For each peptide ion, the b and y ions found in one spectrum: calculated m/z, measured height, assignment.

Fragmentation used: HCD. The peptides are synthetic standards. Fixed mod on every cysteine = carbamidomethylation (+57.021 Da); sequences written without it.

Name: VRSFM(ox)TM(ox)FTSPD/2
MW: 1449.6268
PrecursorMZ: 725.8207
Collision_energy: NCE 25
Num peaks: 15
231.10 999 y2
256.18 20 b2
318.13 230 y3
419.18 10 y4
443.20 20 b7^2
516.74 20 b8^2
566.25 20 y5
567.26 50 b9^2
610.78 50 b10^2
637.31 30 b5
738.36 10 b6
885.40 50 b7
1032.46 60 b8
1133.51 140 b9
1220.54 440 b10

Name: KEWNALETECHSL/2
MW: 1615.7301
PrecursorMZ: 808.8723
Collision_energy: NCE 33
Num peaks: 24
110.07 999 Imm-H
132.10 20 y1
219.13 70 y2
258.14 150 b2
356.19 430 y3
444.22 180 b3
516.22 240 y4
551.26 20 b9^2
558.27 50 b4
645.27 80 y5
680.30 20 y11^2
699.81 60 b11^2
742.39 80 b6
743.33 70 b12^2
746.31 170 y6
871.43 70 b7
875.36 130 y7
972.48 30 b8
988.44 120 y8
1059.48 100 y9
1101.52 60 b9
1173.52 60 y10
1261.55 70 b10
1359.60 40 y11

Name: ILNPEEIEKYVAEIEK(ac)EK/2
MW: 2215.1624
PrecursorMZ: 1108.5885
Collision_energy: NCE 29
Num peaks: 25
147.11 20 y1
227.18 160 b2
276.16 30 y2
341.22 120 b3
446.26 100 y3
575.30 120 y4
688.39 90 y5
696.36 90 b6
809.44 50 b7
817.43 90 y6
825.44 70 y13^2
888.47 170 y7
938.48 999 b8
987.54 160 y8
995.50 519 y16^2
1052.05 70 y17^2
1150.60 210 y9
1229.64 30 b10
1278.69 160 y10
1328.71 20 b11
1399.75 30 b12
1407.74 250 y11
1520.82 100 y12
1649.86 80 y13
1875.96 70 y15

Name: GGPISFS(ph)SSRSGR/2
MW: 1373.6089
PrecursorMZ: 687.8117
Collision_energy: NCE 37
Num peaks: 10
115.05 20 b2
175.12 340 y1
212.10 999 b3
232.14 80 y2
319.17 190 y3
325.19 130 b4
412.22 130 b5
816.34 40 y7
963.40 50 y8
1050.44 50 y9

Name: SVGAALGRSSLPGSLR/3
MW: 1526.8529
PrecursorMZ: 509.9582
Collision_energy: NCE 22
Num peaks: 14
187.11 120 b2
244.13 20 b3
265.16 60 y5^2
315.17 20 b4
443.74 10 b10^2
500.28 10 b11^2
515.29 60 y10^2
529.31 110 y5
571.84 60 y11^2
607.35 110 y12^2
642.87 40 y13^2
671.38 999 y14^2
886.47 10 b10
999.56 20 b11

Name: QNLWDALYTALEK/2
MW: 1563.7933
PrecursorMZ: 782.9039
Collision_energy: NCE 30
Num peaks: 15
147.11 160 y1
243.11 689 b2
276.16 190 y2
356.19 420 b3
389.24 170 y3
460.28 280 y4
542.27 30 b4
561.32 360 y5
657.30 30 b5
724.39 529 y6
837.47 380 y7
908.51 559 y8
1023.54 999 y9
1209.61 769 y10
1322.70 250 y11